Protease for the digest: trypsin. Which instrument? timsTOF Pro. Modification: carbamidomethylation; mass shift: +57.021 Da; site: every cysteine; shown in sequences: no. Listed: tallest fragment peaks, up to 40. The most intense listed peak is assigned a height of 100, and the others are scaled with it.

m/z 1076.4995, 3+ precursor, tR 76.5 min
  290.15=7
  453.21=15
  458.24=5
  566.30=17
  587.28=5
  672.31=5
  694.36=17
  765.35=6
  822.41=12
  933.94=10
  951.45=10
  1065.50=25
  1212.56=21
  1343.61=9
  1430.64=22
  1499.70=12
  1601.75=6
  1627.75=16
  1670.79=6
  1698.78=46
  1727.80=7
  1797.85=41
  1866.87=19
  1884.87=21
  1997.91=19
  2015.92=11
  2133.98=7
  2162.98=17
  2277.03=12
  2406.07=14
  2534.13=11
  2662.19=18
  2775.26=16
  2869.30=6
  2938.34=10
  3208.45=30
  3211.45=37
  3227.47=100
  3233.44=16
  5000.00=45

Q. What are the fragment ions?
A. y2 +DR at 290.15 | y3 +Y at 453.21 | y4 +L at 566.30 | y5 +Q at 694.36 | y6 +Q at 822.41 | y7 +E at 951.45 | y8 +N at 1065.50 | y9 +F at 1212.56 | y10 +M at 1343.61 | y10^2+ at 672.31 | y11 +S at 1430.64 | y12^2+ +V at 765.35 | y24 at 2869.30 | b5 at 458.24 | b6 +E at 587.28 | b14 at 1499.70 | b15 +Q at 1627.75 | b16 +A at 1698.78 | b17 +V at 1797.85 | b18 +S at 1884.87 | b19 +M at 2015.92 | b20 +F at 2162.98 | b21 +N at 2277.03 | b22 +E at 2406.07 | b23 +Q at 2534.13 | b24 +Q at 2662.19 | b25 +L at 2775.26 | b26 +Y at 2938.34 | b18-18 at 1866.87 | b18-18^2+ at 933.94 | b19-18 at 1997.91 | a16 at 1670.79 | parent at 3227.47

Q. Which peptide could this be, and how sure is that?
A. GMAVVEYEHPSEAVQAVSMFNEQQLYDR
Assignment confidence: 99%

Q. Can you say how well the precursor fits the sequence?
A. A theoretical m/z of 1076.4973 puts the error at +2.1 ppm.

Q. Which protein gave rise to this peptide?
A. RRM domain-containing protein (IZO911_LOCUS5908, A0A813RJE3, Adineta steineri), residues 578 to 605 (other genes whose proteins hold it: 6).